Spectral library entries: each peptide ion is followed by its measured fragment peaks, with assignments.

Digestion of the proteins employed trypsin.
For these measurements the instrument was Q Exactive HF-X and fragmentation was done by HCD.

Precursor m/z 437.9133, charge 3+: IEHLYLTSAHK
101.0726	7	?
102.0567	11	imm(E)
110.0730	19	imm(H)
115.0884	7	?
120.0824	12	?
127.0518	5	?
129.0678	5	?
129.1041	19	y1-H2O
130.0882	13	y1-NH3
136.0775	31	imm(Y)
143.0833	11	?
143.1191	6	?
144.0781	10	?
147.1148	26	y1
148.0621	6	?
157.0986	6	?
172.0740	48	?
175.1211	7	?
185.0944	4	?
197.1310	54	?
200.1056	8	?
207.1156	30	?
215.1419	50	a2
218.1525	5	?
223.1110	7	?
225.1266	12	b2-H2O
226.1207	5	?
230.1532	4	?
233.1684	11	?
235.1109	8	?
240.1375	11	?
243.1369	10	b2
245.0796	6	?
248.1635	23	?
251.1053	5	?
251.1527	7	?
257.1635	5	?
262.1059	7	?
266.1641	5	y2-H2O
267.1121	6	?
267.1482	6	y2-NH3
268.1326	7	?
268.1688	11	?
271.1441	15	?
275.1283	6	?
284.1755	8	y2
285.1593	39	?
295.6825	4	?
296.1656	21	?
300.9215	6	?
303.1814	3	?
305.1859	17	?
314.6796	7	?
316.1973	9	?
327.1689	5	?
339.2097	5	?
355.2100	4	y3
361.2490	22	?
367.2008	10	?
370.2013	4	?
380.1989	12	b3
384.2280	7	?
388.2143	7	?
390.1775	15	?
391.5531	4	?
398.5711	4	?
404.2554	11	?
407.5780	5	?
420.7305	4	?
427.2137	7	?
428.7539	9	?
442.2477	10	y4
458.3137	4	?
471.3035	5	?
472.2859	12	?
489.3086	25	?
491.2884	41	?
493.2837	10	b4
495.2637	4	?
501.2998	15	?
535.2958	3	y9^2+
542.2395	8	?
543.2980	19	y5
560.3473	38	?
572.3459	3	?
586.8254	10	?
590.3583	100	?
611.3040	7	?
612.3088	13	?
613.3038	14	?
614.3824	6	?
630.3344	4	?
631.3856	64	?
641.3059	10	?
656.3556	12	b5
667.3685	3	?
703.4419	12	?
760.4676	11	?
761.4617	3	?
770.4481	13	?
Probability: 0.99

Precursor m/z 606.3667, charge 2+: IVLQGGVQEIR
101.0725	6	imm(Q)
102.0566	2	imm(E)
110.0729	7	?
111.0595	3	?
120.0825	5	?
129.1039	10	?
130.0880	2	?
131.1196	13	?
136.0774	21	?
143.1197	12	?
145.0623	3	?
147.1147	5	?
159.0783	3	?
169.1357	3	?
171.1152	6	?
173.1309	6	?
175.1214	14	y1
183.1152	6	?
185.1671	80	a2
187.1105	2	?
187.1459	5	?
193.0998	4	?
197.1313	3	?
201.1259	7	?
202.0847	6	?
210.0284	3	?
213.1624	85	b2
215.1417	6	?
225.1262	8	?
228.1367	4	internal VQ
234.1475	2	?
235.1211	3	?
242.1528	27	internal LQ
243.1338	4	?
244.0957	2	?
244.1686	3	?
246.1591	3	?
249.1629	2	?
254.1528	6	?
272.1649	3	?
274.1072	2	?
288.2066	14	y2
297.1596	4	?
299.1746	3	internal LQG
300.9208	2	?
305.1848	2	?
325.1542	2	?
326.2474	9	b3
337.1543	15	?
339.2423	4	?
341.2240	4	internal VLQ
343.2757	3	?
357.1813	3	internal VQE
365.1502	10	?
369.2152	2	?
392.2208	4	?
417.2520	6	y3
434.7411	17	y8-H2O^2+
443.7461	6	y8^2+
450.2393	3	?
463.2588	4	?
476.2545	2	?
478.2335	2	?
482.7693	9	?
491.7761	4	y9-NH3^2+
500.2903	6	y9^2+
528.2856	2	y4-NH3
545.3102	12	y4
576.3422	2	?
616.3138	9	?
644.3813	4	y5
645.3726	2	?
663.3767	9	?
701.4036	16	y6
720.3263	2	?
721.3269	3	?
731.3790	2	?
734.4136	21	?
744.3703	3	?
758.4246	100	y7
768.3553	3	?
847.4984	11	?
857.4500	2	?
867.3969	3	?
868.4016	5	?
869.4582	15	y8-NH3
886.4844	49	y8
890.4842	2	?
897.4070	5	?
911.4855	2	?
939.4220	3	?
964.5274	4	?
982.5386	2	y9-NH3
999.5700	63	y9
1010.4737	7	?
1040.5411	3	?
1097.5090	4	?
1098.6732	4	?
1099.5797	2	?
1111.5598	3	?
Probability: 0.99

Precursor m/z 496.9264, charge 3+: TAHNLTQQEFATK
101.0726	60	imm(Q)
102.0566	8	imm(E)
104.0545	11	?
110.0731	24	imm(H)
120.0824	31	imm(F)
129.0675	9	?
129.1041	65	y1-H2O
130.0882	24	y1-NH3
136.0774	15	?
143.0833	26	?
143.1195	8	?
145.0990	14	a2
147.1149	41	y1
157.1357	54	?
173.0946	11	b2
175.1217	13	?
183.1146	9	?
185.1308	78	?
191.0875	18	?
195.0785	6	?
201.1260	100	?
203.1237	12	?
209.1063	11	?
212.1056	7	?
219.0829	9	?
229.1212	22	?
230.1178	10	?
230.1522	8	y2-H2O
233.1678	11	?
240.1001	13	?
242.1527	19	?
248.1636	53	y2
252.1118	13	?
255.1486	26	?
256.1682	11	?
258.1115	8	?
284.2007	14	?
288.1554	8	?
296.1656	7	?
296.6684	13	?
297.1601	14	?
301.6595	9	?
302.1530	10	?
305.6730	19	?
310.1518	13	b3
310.6647	21	b6-H2O^2+
313.1906	9	?
319.2052	23	y3
319.6709	13	b6^2+
357.1789	8	?
363.1905	9	?
365.1939	7	?
365.6892	8	?
366.1834	9	?
373.2058	15	?
373.7029	9	?
374.6960	13	b7-H2O^2+
383.7016	10	b7^2+
384.2353	12	?
417.2132	10	y7-H2O^2+
424.1984	35	b4
448.2394	9	?
459.2641	10	?
466.2733	45	y4
468.2726	9	?
479.2398	7	?
480.2317	6	?
491.2547	7	precursor-NH3^3+
505.3055	13	?
509.2929	10	a5
519.2782	12	b5-H2O
537.2847	42	b5
577.3037	13	y5-H2O
578.2844	51	y5-NH3
585.3673	9	?
594.3042	8	?
595.3162	40	y5
603.3010	11	?
620.3223	24	b6-H2O
634.3466	16	?
635.3565	23	?
638.3318	19	b6
705.3599	9	y6-H2O
706.3495	30	y6-NH3
709.3272	64	?
723.3735	36	y6
730.3585	8	?
731.3552	14	?
745.3910	13	?
746.3862	26	?
762.4108	10	?
763.4130	26	?
766.3965	9	b7
801.3901	9	?
808.3977	79	?
817.3901	12	?
834.4118	25	y7-NH3
851.4346	13	y7
878.4234	11	?
879.4339	39	?
Probability: 0.99

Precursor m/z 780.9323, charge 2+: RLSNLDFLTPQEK
101.0723	4	imm(Q)
102.0565	2	imm(E)
110.0729	3	?
115.0881	5	?
120.0823	19	imm(F)
129.1040	13	y1-H2O
130.0880	7	y1-NH3
136.0775	5	?
143.1200	3	?
147.1146	20	y1
156.0786	2	?
157.1100	2	?
171.1141	3	?
175.1217	5	?
198.1255	4	internal PQ-CO
199.1828	21	?
201.1269	6	internal LS
210.0278	4	?
226.1213	23	internal PQ
227.1781	10	?
228.1368	4	internal NL
240.1375	4	?
242.1537	4	?
244.1691	6	?
258.1154	3	?
258.1481	15	y2-H2O
261.1598	2	?
270.1983	3	b2
272.1755	19	?
276.1587	21	y2
299.1760	5	?
300.9172	9	?
300.9609	5	?
309.1849	82	?
310.2214	3	?
324.1335	3	?
327.1703	4	internal TPQ
355.1651	25	internal PQE
386.2099	3	y3-H2O
387.1944	6	y3-NH3
404.2233	6	y3
418.2104	4	?
423.2022	4	?
423.3007	4	?
448.2097	8	?
456.2148	2	internal TPQE
466.2360	6	?
471.2583	5	?
483.2634	7	y4-H2O
484.2499	6	y4-NH3
486.2787	3	?
501.2728	100	y4
501.3956	3	?
503.2917	3	?
522.2890	4	b9-NH3^2+
522.3743	3	?
530.7947	5	b9^2+
531.3044	3	?
602.3217	15	y5
607.8138	4	?
653.3230	3	?
671.3756	5	?
687.4211	5	?
699.3875	32	b6
700.3807	10	?
715.4128	3	y6
728.3596	2	?
737.4216	3	?
753.3973	5	?
758.9122	7	?
763.3732	3	?
763.9043	3	?
764.3522	3	?
771.9266	15	precursor-H2O^2+
772.4233	32	precursor-NH3^2+
803.4324	2	?
834.4944	5	?
846.4596	11	b7
862.4844	9	y7
877.4651	3	?
893.4645	3	?
906.4396	3	?
916.5175	2	?
931.5385	5	?
959.5435	22	b8
971.5507	7	?
977.4995	3	y8
980.5160	9	?
1015.5798	3	?
1016.5745	17	?
1032.5968	13	a9
1042.5754	15	b9-H2O
1060.5924	65	b9
1086.6289	5	?
1100.5872	3	?
1208.6377	4	?
1257.7025	3	a11
1285.7097	10	b11
1337.6593	6	?
1414.7407	8	b12
Probability: 0.99

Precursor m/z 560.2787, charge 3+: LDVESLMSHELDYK
102.0564	3	imm(E)
104.0543	4	imm(M)
110.0727	4	imm(H)
120.0824	3	?
129.1038	25	y1-H2O
130.0880	13	y1-NH3
136.0772	14	imm(Y)
147.1146	27	y1
156.1035	2	?
157.1358	9	?
169.0987	2	?
173.1304	11	?
183.1150	29	?
187.1100	31	internal DV-CO
199.0734	5	internal ES-H2O
201.1257	73	a2
201.1472	3	?
215.1053	18	internal DV
217.0845	6	internal ES
225.1021	3	internal SH
229.1210	79	b2
266.1520	3	?
267.1129	2	internal HE
275.1441	2	?
282.1842	5	?
284.1633	2	?
292.1691	8	y2-H2O
298.1429	6	internal VES-H2O
300.9435	8	?
310.1797	100	y2
310.2230	2	?
312.1576	7	internal ESL-H2O
316.1552	12	internal VES
328.1900	6	b3
330.1693	5	internal ESL
332.1650	2	internal SLM
344.1484	6	internal DVE
354.1450	3	internal SHE
367.1996	2	?
383.2308	2	?
402.7014	2	y6^2+
411.2268	5	?
413.1715	9	?
418.4619	2	?
418.7593	2	?
418.8161	2	?
425.2087	10	y3
429.2396	3	internal VESL
431.1837	5	internal DVES
446.2181	5	y7^2+
467.2274	2	internal SHEL
476.2394	2	?
485.1857	3	internal MSHE
495.2267	8	internal HELD
511.7393	8	y8^2+
516.2764	2	?
526.2546	5	b5-H2O
538.2961	8	y4
568.2819	6	y9^2+
582.2587	10	?
598.2711	3	?
611.8000	25	y10^2+
649.3236	2	y5-H2O
658.3068	5	?
667.3232	24	y11-H2O^2+
675.3075	2	?
676.3205	25	y11^2+
685.3015	5	?
713.3008	8	?
716.8452	2	y12-H2O^2+
725.8576	18	y12^2+
745.3226	3	?
774.3638	2	y13-H2O^2+
774.8654	3	y13-NH3^2+
783.3715	18	y13^2+
796.3347	2	?
798.3851	2	?
804.3971	14	y6
826.3812	5	?
876.3699	2	?
891.4317	32	y7
895.4025	3	?
909.4069	2	?
913.4195	19	?
927.4379	3	?
1004.4345	3	?
1022.4733	31	y8
1024.4531	10	?
1025.4432	3	?
1028.4310	3	?
1042.4661	14	?
1076.4636	2	?
1135.5646	9	y9
1136.5533	5	?
1141.5348	14	b10
1142.5220	6	?
1222.5917	17	y10
1256.5731	10	?
1257.5491	4	?
1351.6313	7	y11
Probability: 0.99

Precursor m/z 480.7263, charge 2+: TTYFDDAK
101.0723	3	?
110.0729	7	?
112.0775	2	?
119.0834	2	?
120.0825	26	imm(F)
128.0835	3	?
129.1040	16	y1-H2O
130.0881	19	y1-NH3
136.0774	15	imm(Y)
141.1040	9	?
143.1201	2	?
147.1147	13	y1
155.0833	2	?
157.0991	5	?
158.0943	2	?
159.0788	2	?
159.1151	1	?
169.0993	12	?
172.1103	1	?
175.1083	11	a2
176.1093	10	?
183.0788	2	?
183.1517	7	?
185.0944	2	b2-H2O
186.0933	2	?
187.1104	1	?
199.1828	5	?
203.1050	7	b2
204.1372	3	?
211.1466	6	?
218.1527	9	y2
221.1311	7	?
227.1781	2	?
230.1165	3	?
237.1245	2	?
244.0960	2	?
244.1325	2	?
249.1271	2	?
252.1478	4	?
261.1588	2	?
268.1691	2	?
283.1473	3	?
295.1551	7	?
306.1578	3	?
311.1439	1	?
324.1713	4	?
333.1789	3	y3
333.2195	3	?
334.2200	3	?
341.1979	2	?
348.1606	2	b3-H2O
355.1289	2	?
375.7175	2	?
378.1311	2	internal FDD
382.1882	3	?
408.2283	2	?
414.7357	1	?
422.7393	6	?
423.2406	32	?
423.7413	100	?
426.1673	2	?
438.2527	3	?
439.7445	3	?
448.2051	4	y4
449.2472	1	?
449.7038	2	?
450.2592	2	?
463.2472	2	?
512.2590	2	?
513.2625	3	?
529.3525	2	?
536.3281	2	?
541.1993	2	internal YFDD
564.2678	3	?
573.3242	1	?
576.3057	1	?
577.3110	3	?
578.3105	4	?
582.2864	1	?
587.8033	2	?
588.2992	4	?
595.2797	9	y5
651.3551	3	?
675.3763	1	?
676.3771	5	?
677.3812	11	?
678.3834	11	?
700.3690	2	?
717.4004	2	?
734.3766	4	?
747.4146	6	?
748.4189	16	?
749.4208	24	?
758.3445	15	y6
844.4629	2	?
845.4730	8	?
846.4752	23	?
859.3950	2	y7
878.4739	2	?
993.5010	2	?
Probability: 0.99